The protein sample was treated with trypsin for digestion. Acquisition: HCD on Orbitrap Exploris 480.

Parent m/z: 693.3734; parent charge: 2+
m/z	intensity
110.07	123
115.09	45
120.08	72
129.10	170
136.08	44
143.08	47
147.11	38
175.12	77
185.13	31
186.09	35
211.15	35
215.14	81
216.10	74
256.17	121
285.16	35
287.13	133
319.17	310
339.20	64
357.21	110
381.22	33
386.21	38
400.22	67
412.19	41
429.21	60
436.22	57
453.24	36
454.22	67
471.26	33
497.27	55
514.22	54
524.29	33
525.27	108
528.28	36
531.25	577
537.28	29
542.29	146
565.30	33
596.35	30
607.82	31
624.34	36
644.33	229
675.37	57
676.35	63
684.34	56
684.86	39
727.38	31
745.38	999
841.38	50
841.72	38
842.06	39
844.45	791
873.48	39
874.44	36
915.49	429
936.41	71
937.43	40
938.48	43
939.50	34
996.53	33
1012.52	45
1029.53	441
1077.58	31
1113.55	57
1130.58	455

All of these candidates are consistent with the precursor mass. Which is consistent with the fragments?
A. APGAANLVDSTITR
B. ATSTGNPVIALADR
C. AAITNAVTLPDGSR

C
Matched b and y fragment ions: 1 for A, 1 for B and 14 for C.

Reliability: near certain, 99%
Fragment matches: 175.12 is y1 +R, 319.17 is y3 +GS, 531.25 is y5 +PD, 644.33 is y6 +L, 745.38 is y7 +T, 844.45 is y8 +V, 915.49 is y9 +A, 1029.53 is y10 +N, 1130.58 is y11 +T, 143.08 is b2 +AA, 256.17 is b3 +I, 357.21 is b4 +T, 471.26 is b5 +N, 542.29 is b6 +A, 1113.55 is y11-NH3, 339.20 is b4-H2O, 453.24 is b5-H2O, 525.27 is b6-NH3, 115.09 is a2, 684.86 is precursor-NH3^2+, 185.13 is internal AI, 186.09 is internal NA, 211.15 is internal LP, 215.14 is internal IT, 216.10 is internal TN, 285.16 is internal NAV, 287.13 is internal TNA, 400.22 is internal AITN